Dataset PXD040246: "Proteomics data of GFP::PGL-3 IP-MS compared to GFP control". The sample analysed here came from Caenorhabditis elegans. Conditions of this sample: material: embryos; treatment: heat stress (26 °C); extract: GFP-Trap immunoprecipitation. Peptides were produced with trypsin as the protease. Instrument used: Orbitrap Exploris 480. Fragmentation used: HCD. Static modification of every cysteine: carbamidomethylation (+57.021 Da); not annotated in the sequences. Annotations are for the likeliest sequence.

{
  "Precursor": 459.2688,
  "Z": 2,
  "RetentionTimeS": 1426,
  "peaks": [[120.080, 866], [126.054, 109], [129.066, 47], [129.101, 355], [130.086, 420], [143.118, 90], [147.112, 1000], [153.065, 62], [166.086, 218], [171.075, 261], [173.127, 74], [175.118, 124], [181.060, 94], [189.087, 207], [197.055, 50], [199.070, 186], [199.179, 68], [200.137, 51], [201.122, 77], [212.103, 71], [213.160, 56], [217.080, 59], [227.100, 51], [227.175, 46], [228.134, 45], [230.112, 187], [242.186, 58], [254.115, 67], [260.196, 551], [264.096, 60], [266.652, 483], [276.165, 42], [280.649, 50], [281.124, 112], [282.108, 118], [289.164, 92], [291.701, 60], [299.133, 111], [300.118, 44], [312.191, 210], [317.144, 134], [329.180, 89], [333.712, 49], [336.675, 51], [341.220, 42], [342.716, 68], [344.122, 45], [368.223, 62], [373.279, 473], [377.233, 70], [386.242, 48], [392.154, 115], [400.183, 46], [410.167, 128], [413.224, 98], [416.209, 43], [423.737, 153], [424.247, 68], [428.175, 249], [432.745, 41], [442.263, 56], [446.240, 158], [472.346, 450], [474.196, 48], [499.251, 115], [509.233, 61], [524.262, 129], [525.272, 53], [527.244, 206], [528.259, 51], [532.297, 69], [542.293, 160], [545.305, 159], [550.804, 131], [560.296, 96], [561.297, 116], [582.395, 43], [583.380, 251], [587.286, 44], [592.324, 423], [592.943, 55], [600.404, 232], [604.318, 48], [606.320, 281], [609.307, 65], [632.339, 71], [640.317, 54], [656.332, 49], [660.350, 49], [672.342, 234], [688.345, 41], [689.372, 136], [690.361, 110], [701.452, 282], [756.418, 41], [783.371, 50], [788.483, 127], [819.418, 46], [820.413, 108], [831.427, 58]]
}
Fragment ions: y(1) = 147.112; y(2) = 260.196; y(3) = 373.279; y(4) = 472.346; y(5) = 600.404; y(6) = 701.452; y(7) = 788.483; b(2) = 217.080; y(1)-H2O = 129.101; y(1)-NH3 = 130.086; y(2)-H2O = 242.186; y(5)-NH3 = 583.380; y(6)-NH3++ = 342.716; b(2)-H2O = 199.070; b(3)-H2O = 300.118; b(4)-H2O = 428.175; b(5)-H2O = 527.244; a(2) = 189.087; internal STQ-H2O = 299.133; internal STQ = 317.144; internal TQV = 329.180; internal STQV = 416.209; internal TQVL = 442.263
Likeliest peptide: ESTQVLLK
Chance of being right: 0.99
Mods: none
Chemical formula: C40H72N10O14
Calculated monoisotopic mass: 916.5229 Da
Precursor mass error: +0.1 ppm
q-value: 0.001
Precursor neutral mass: 916.523 Da
Order taken from the database: none